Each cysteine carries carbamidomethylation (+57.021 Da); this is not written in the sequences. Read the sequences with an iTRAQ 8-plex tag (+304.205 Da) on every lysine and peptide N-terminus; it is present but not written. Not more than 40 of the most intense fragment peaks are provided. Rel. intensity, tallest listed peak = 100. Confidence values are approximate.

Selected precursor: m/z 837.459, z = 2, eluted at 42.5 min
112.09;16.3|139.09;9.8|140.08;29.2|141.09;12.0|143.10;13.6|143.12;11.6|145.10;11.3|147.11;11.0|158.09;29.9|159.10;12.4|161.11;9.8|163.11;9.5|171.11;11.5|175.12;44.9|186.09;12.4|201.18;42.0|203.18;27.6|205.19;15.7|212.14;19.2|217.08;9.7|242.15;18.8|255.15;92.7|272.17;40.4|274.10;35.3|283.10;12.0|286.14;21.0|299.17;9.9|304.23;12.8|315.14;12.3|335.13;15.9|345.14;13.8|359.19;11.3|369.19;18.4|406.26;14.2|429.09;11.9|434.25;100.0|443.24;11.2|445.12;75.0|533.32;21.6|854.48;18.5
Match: EVATDGLLQGNPR
Assignment confidence: 99%
Mods: only the fixed ones | Chemical formula: C64[13C]7H120N21[15N]O24 | Bonds covered: 6 of 12 | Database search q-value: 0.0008 | Residues the ladder does not order: A3-D5, G6-Q9, G10-N11
Explained peaks:
112.09  immonium R-NH3
143.12  internal VA-CO
158.09  y1-NH3+
171.11  internal VA
175.12  y1+
186.09  internal QG
217.08  internal TD
242.15  internal LQ
255.15  y2-NH3+
272.17  y2+
274.10  internal TDG
286.14  internal DGL
299.17  internal LQG
345.14  internal ATDG
369.19  y3-NH3+
406.26  a1+
434.25  b1+
443.24  y4+
533.32  b2+
854.48  y8+

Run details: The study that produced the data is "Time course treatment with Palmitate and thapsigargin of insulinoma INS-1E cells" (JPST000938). Organism: Rattus rattus. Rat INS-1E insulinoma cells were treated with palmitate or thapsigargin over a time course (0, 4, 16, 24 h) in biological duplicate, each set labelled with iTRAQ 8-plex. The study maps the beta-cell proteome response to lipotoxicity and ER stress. Sample conditions: material: INS-1E insulinoma cells; strain: INS-1E. The proteins had been digested by trypsin. Peptides were fragmented with HCD and the spectra were recorded on LTQ Orbitrap Velos.